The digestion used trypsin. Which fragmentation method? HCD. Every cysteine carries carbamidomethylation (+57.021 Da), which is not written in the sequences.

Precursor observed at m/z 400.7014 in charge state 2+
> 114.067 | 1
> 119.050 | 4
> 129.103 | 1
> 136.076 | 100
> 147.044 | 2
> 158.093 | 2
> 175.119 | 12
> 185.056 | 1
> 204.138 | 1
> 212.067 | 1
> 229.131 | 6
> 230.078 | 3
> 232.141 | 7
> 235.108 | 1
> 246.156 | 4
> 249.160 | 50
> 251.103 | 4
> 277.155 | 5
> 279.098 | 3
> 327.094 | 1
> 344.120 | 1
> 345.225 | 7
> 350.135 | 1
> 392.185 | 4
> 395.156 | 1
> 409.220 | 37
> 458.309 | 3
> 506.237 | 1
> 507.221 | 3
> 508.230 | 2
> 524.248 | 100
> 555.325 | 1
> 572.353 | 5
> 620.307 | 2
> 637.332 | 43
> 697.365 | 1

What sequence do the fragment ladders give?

The precursor ion (m/z 400.7014, charge 2+) has a neutral mass of 799.388 Da.

y series from the C-terminal end, starting value H2O + H+ (19.018):
y1 175.119: +156.101 = R
y2 246.156: +71.037 = A
y3 409.220: +163.064 = Y
y4 524.248: +115.028 = D
y5 637.332: +113.084 = L/I
Remainder from the last y ion to MH+: 163.06 = Y

Series: b; read from: N-terminus; start: a proton (1.007):
b2 277.155: +276.148 = a gap that fits L/I + Y (order open)
b3 392.185: +115.030 = D
How far from the last b ion to MH+ minus water? 390.20 = an unresolved gap

Spectrum assigned to YLDYAR (calc. 799.386 Da). The mass differences alone cannot distinguish L from I.

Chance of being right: 0.99
Assigned peaks: y1 +R at 175.119 | y2 +A at 246.156 | y3 +Y at 409.220 | y4 +D at 524.248 | y5 +L at 637.332 | b2 +YL at 277.155 | b3 +D at 392.185 | y1-NH3 at 158.093 | y2-NH3 at 229.131 | y4-H2O at 506.237 | y4-NH3 at 507.221 | y5-NH3 at 620.307 | a2 at 249.160 | internal-YA at 235.108 | internal-DY-CO at 251.103 | internal-DY at 279.098 | internal-DYA at 350.135 | Y immonium at 136.076